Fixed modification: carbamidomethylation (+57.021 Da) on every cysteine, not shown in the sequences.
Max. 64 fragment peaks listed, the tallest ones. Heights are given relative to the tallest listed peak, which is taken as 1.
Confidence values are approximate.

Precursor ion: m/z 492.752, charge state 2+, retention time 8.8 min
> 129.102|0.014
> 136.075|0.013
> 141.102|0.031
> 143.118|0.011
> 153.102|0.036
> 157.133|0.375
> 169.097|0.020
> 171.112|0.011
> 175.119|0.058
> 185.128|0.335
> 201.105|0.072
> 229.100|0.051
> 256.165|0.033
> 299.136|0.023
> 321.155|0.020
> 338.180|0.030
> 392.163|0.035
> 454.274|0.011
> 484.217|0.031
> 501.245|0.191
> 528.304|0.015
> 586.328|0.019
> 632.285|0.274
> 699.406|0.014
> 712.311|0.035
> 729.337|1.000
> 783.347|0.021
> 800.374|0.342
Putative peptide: ALAPMYYR 0.99
Elemental formula: C46H69N11O11S
Calculated mass: 983.4899 Da
Explained intensity: 95%
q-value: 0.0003
Precursor neutral mass: 983.489 Da
Matched peaks: 175.12 [y1 +R] | 338.18 [y2 +Y] | 501.25 [y3 +Y] | 632.29 [y4 +M] | 729.34 [y5 +P] | 800.37 [y6 +A] | 185.13 [b2 +AL] | 256.17 [b3 +A] | 321.16 [y2-NH3] | 484.22 [y3-NH3] | 712.31 [y5-NH3] | 783.35 [y6-NH3] | 157.13 [a2] | 141.10 [AP-CO internal] | 169.10 [AP internal] | 201.11 [PM-CO internal] | 229.10 [PM internal] | 392.16 [PMY internal] | 136.08 [imm(Y)]

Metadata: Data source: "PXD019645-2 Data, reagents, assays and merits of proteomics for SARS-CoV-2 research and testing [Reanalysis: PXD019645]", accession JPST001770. Digestion: trypsin. The instrument was Orbitrap Fusion Lumos.